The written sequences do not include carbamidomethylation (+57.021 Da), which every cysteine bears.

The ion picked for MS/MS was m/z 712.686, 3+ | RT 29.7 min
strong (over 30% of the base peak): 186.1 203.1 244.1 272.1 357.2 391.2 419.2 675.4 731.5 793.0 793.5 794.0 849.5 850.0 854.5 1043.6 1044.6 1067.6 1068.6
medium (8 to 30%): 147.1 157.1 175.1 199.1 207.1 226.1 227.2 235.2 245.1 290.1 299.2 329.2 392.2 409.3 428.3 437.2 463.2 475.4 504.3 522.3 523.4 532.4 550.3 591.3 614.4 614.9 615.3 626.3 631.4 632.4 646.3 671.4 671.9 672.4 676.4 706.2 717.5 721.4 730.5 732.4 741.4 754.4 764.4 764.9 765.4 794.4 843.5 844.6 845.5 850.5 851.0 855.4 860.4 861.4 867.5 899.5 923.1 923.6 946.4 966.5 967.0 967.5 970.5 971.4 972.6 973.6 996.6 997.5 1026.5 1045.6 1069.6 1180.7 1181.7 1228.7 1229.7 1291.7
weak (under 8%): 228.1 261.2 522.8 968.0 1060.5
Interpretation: GFTQSHQIAVNVLDYSDGGK, confident, 99%
PTMs: none
Elemental formula: C93H142N26O32
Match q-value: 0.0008
Protein match: Serine hydroxymethyltransferase (glyA, A9A3Y9)
Protein positions: 320-339
Species: Nitrosopumilus maritimus
Neutral mass: 2135.036 Da
Annotation: 1067.6 = y10; 1068.6 = y10 isotope; 854.5 = y8; 186.1 = y2-H2O; 741.4 = y7; 970.5 = b9; 855.4 = y8 isotope; 966.5 = y18^2; 147.1 = y1; 626.3 = y6; 504.3 = b5-NH3; 463.2 = y5; 971.4 = b9 isotope; 899.5 = b8; 261.2 = y3

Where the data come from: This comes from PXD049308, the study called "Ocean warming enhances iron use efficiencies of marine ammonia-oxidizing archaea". The sample comes from Nitrosopumilus maritimus SCM1. Sample conditions: strain: SCM1; material: whole cells; medium: trace metal clean medium with 1 mM ammonia. The proteins were cleaved with trypsin. Mass spectrometer used: Orbitrap Fusion. Fragment tolerance: 0.5 m/z.